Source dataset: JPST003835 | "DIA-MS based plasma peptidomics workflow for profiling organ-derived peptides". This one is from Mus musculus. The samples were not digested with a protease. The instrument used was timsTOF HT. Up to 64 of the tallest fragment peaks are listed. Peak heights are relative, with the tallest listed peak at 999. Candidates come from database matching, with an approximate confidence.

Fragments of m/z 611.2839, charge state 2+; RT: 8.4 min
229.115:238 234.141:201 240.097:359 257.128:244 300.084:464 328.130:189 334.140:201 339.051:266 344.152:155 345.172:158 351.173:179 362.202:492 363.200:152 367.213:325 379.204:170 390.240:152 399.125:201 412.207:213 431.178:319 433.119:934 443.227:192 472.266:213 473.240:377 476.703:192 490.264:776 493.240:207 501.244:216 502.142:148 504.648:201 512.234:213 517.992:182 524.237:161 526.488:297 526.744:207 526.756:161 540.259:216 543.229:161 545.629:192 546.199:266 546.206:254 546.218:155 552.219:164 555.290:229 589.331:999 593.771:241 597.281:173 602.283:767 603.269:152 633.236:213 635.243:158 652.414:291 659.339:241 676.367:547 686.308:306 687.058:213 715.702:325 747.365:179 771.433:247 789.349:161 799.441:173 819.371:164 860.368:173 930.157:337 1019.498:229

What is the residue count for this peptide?
The peptide has 11 residues.

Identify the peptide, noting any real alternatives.
- SDDDLSVQQKS (0.99)

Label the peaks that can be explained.
ion	m/z
y5	589.33
b4	433.12
y4	490.26
parent-H2O^2	602.28
y6	676.37
y3	362.20
b3-H2O	300.08
y4-NH3	473.24
internal DDLS	431.18
b5	546.21
y7-H2O	771.43
y6-NH3	659.34
y9	1019.50
y9-H2O^2	501.24
b6	633.24
y2	234.14
internal SVQQ	443.23
b8	860.37
y3-NH3	345.17

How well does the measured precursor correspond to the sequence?
The theoretical m/z is 611.2833, which gives an error of +1.0 ppm.